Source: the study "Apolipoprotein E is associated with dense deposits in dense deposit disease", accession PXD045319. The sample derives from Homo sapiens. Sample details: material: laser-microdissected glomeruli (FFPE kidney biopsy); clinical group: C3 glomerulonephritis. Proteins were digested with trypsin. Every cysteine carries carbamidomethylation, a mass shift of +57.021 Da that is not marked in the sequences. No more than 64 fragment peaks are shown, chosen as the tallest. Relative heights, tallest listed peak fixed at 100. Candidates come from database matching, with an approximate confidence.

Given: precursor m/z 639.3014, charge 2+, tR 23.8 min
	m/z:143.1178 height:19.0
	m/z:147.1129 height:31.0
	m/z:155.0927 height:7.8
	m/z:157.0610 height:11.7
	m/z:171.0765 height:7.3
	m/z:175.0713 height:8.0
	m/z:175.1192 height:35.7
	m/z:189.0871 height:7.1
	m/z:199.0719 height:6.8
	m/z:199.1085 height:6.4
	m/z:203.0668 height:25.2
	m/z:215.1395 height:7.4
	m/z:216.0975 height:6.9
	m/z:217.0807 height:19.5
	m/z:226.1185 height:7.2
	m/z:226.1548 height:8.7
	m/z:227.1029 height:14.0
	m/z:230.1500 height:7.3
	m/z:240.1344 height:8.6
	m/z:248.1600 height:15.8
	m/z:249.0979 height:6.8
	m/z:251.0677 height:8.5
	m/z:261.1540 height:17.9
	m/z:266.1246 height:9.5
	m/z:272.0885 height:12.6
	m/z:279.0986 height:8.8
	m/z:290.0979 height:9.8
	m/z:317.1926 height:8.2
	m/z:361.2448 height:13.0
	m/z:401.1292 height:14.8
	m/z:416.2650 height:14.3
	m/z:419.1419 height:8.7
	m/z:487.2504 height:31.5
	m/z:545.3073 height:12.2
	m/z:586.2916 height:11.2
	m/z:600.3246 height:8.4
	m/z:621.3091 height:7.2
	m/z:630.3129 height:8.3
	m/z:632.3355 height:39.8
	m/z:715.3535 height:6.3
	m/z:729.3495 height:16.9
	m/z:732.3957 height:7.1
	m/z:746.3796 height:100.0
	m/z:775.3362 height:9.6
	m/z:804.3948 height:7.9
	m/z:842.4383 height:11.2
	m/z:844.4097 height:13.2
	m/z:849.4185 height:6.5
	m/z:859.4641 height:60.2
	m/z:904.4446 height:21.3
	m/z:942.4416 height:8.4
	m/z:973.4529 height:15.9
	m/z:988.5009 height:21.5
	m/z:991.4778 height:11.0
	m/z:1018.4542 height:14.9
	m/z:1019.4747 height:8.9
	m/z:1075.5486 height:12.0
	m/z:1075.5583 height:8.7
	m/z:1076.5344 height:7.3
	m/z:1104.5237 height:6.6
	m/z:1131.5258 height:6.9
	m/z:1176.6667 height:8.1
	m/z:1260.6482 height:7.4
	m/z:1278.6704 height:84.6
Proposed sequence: SDSELNSEVAAR
Confidence: confident, 99%
Chemical formula: C50H84N16O23 | Monoisotopic mass: 1276.5895 Da | Mass error: -1.0 ppm | Matched intensity: 45% | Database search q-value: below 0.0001 | Source protein: Plasma membrane ascorbate-dependent reductase CYBRD1 (CYBRD1, Q53TN4) | Protein positions: 260-271 | Protein's organism: Homo sapiens
Peak labels: a2 (175.0713); y1 (175.1192); int(SE-CO) (189.0871); int(SE-H2O) (199.0719); b2 (203.0668); int(SE) (217.0807); b3-H2O (272.0885); b3 (290.0979); y3 (317.1926); b4-H2O (401.1292); y4 (416.2650); b4 (419.1419); y5 (545.3073); y6 (632.3355); y7-NH3 (729.3495); y7 (746.3796); y8-NH3 (842.4383); y8 (859.4641); y9 (988.5009); y10 (1075.5486)